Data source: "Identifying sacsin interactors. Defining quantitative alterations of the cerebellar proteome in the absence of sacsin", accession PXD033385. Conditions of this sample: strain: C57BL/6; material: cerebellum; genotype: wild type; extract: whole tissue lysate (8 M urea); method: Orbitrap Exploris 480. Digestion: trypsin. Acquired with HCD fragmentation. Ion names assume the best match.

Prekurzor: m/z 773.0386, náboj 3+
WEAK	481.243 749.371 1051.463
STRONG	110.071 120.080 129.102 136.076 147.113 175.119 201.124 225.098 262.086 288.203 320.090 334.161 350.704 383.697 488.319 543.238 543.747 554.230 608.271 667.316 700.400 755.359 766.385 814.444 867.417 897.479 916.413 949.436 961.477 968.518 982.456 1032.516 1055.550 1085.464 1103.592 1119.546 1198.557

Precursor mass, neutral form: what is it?
It comes to 2316.094 Da, via (m/z − 1.00728) × 3.

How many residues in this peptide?
The peptide has 21 residues.

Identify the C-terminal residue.
R, that is, arginine.

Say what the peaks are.
700.400,y6
766.385,b7
814.444,y7
667.316,b6
1119.546,y10
1085.464,b10
961.477,y8
1055.550,y10-CH4SO
175.119,y1
110.071,imm. H
1032.516,y9
488.319,y4
225.098,b2
554.230,b5
1198.557,b11
288.203,y2
320.090,internal TDC
982.456,b9
543.238,b10++
897.479,y8-CH4SO
383.697,b7++
350.704,y6++
968.518,y9-CH4SO
334.161,b6++
201.124,internal VT
262.086,internal M[+15.9949]N
481.243,y8++

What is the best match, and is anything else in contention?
{"SHSNQLVTDCISAM[+15.9949]NPDTVLR": "90%"}

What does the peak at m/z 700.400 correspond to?
The peak at m/z 700.400 is assigned to y6, which represents the last 6 residues (PDTVLR), charge 1+.

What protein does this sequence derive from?
3'(2'),5'-bisphosphate nucleotidase 1 (Bpnt1, Q9Z0S1, Mus musculus), residues 197 to 217.

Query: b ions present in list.
b2, b5, b6, b7, b9, b10 and b11.